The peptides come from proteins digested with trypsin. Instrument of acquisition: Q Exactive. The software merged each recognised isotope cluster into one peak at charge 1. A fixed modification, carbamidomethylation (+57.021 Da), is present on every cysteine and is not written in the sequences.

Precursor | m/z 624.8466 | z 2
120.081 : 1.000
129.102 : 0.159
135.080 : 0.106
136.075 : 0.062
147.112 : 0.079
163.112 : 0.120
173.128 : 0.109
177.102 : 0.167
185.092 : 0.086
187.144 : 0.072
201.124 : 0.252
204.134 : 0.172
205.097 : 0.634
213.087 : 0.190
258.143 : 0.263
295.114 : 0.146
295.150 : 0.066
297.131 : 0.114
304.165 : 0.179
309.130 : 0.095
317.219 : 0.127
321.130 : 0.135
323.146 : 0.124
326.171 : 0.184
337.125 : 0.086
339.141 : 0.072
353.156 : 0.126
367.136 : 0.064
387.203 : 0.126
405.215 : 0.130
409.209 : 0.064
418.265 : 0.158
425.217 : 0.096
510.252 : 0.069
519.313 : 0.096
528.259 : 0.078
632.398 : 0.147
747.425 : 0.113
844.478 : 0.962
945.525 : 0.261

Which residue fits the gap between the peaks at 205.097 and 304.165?
A difference of 99.068 is observed; it matches valine (V), residue mass 99.068.

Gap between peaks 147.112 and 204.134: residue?
The two peaks differ by 57.022; this matches glycine (G), residue mass 57.021.

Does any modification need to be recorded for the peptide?
No reportable modification.

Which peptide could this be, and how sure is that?
  FGVTPDLTTLGK 0.99

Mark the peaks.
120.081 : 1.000 F immonium
129.102 : 0.159 y1-H2O
135.080 : 0.106 ?
136.075 : 0.062 ?
147.112 : 0.079 y1
163.112 : 0.120 ?
173.128 : 0.109 int. VT-CO
177.102 : 0.167 a2
185.092 : 0.086 int. PD-CO
187.144 : 0.072 ?
201.124 : 0.252 int. VT
204.134 : 0.172 y2
205.097 : 0.634 b2
213.087 : 0.190 int. PD
258.143 : 0.263 int. GVT
295.114 : 0.146 ?
295.150 : 0.066 ?
297.131 : 0.114 ?
304.165 : 0.179 b3
309.130 : 0.095 ?
317.219 : 0.127 y3
321.130 : 0.135 ?
323.146 : 0.124 ?
326.171 : 0.184 int. PDL
337.125 : 0.086 ?
339.141 : 0.072 ?
353.156 : 0.126 ?
367.136 : 0.064 ?
387.203 : 0.126 b4-H2O
405.215 : 0.130 b4
409.209 : 0.064 ?
418.265 : 0.158 y4
425.217 : 0.096 ?
510.252 : 0.069 ?
519.313 : 0.096 y5
528.259 : 0.078 ?
632.398 : 0.147 y6
747.425 : 0.113 y7
844.478 : 0.962 y8
945.525 : 0.261 y9

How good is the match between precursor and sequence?
Referenced to the computed m/z of 624.8454, the error is +2.0 ppm.

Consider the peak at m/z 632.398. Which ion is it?
The ion y6 gives the peak at m/z 632.398; it corresponds to the last 6 residues (LTTLGK), charge 1+.

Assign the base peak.
That peak, m/z 120.081, is F immonium: the immonium ion of phenylalanine.

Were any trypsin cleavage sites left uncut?
Zero.